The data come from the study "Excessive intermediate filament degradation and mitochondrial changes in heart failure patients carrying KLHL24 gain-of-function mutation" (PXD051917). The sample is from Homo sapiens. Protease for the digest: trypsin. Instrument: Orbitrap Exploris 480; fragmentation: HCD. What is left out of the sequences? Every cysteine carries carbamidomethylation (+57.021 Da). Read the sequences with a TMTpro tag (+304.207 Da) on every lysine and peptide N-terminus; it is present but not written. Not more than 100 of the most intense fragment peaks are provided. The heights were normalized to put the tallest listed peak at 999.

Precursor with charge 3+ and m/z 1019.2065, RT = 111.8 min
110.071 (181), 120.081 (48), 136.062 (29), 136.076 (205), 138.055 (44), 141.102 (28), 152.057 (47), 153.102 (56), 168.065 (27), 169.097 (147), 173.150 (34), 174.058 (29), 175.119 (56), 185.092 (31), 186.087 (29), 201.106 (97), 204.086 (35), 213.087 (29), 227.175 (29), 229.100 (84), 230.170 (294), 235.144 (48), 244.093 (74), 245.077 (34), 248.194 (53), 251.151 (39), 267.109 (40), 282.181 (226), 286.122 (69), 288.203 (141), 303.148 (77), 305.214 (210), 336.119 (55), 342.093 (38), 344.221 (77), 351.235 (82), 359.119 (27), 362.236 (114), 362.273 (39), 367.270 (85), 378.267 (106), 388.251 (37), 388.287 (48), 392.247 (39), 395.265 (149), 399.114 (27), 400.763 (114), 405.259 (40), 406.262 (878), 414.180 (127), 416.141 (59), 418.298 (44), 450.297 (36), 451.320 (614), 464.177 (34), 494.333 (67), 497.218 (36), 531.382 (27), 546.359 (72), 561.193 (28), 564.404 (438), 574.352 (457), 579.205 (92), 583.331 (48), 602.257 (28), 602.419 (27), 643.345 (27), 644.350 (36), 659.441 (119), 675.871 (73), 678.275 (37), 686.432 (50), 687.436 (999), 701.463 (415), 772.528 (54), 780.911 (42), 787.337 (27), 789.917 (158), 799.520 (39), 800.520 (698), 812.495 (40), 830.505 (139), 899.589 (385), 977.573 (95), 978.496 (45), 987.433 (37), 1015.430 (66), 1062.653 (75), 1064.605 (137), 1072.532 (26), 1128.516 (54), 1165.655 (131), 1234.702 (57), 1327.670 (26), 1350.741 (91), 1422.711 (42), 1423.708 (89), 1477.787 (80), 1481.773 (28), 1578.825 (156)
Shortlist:
1. TPALIVYGDQDPMGQTSFEHLK (confidence 0.99)
Modifications: only the fixed ones | Error: -0.2 ppm | From protein: Putative protein-lysine deacylase ABHD14B (ABHD14B, Q96IU4) | Location: 152-173
Marked peaks:
y1 +K 451.320
y2 +L 564.404
y3 +H 701.463
y3 2+ 351.235
y4 +E 830.505
y5 +F 977.573
y6 +S 1064.605
y7 +T 1165.655
y7 2+ 583.331
y9 +GQ 1350.741
y9 2+ 675.871
y10 +M 1481.773
y11 +P 1578.825
y11 2+ 789.917
b1 +T 406.262
b3 +PA 574.352
b4 +L 687.436
b5 +I 800.520
b6 +V 899.589
b7 +Y 1062.653
b9 +GD 1234.702
b11 +QD 1477.787
y4-H2O 812.495
y11-H2O 2+ 780.911
a1 378.267
a3 546.359
a4 659.441
a5 772.528
internal-PA-CO 141.102
internal-PA 169.097
internal-DP-CO 185.092
internal-GQ 186.087
internal-PM-CO 201.106
internal-DP 213.087
internal-LI 227.175
internal-PM 229.100
internal-DQ 244.093
internal-HL 251.151
internal-EH 267.109
internal-PAL 282.181
internal-PMG 286.122
internal-YGD 336.119
internal-DQD 359.119
internal-PALI 395.265
internal-FEH 414.180
internal-GDQD 416.141
internal-YGDQ 464.177
internal-PALIV 494.333
internal-PMGQTS 602.257
imm. H 110.071
imm. F 120.081
imm. Y 136.076
intact tag 305.214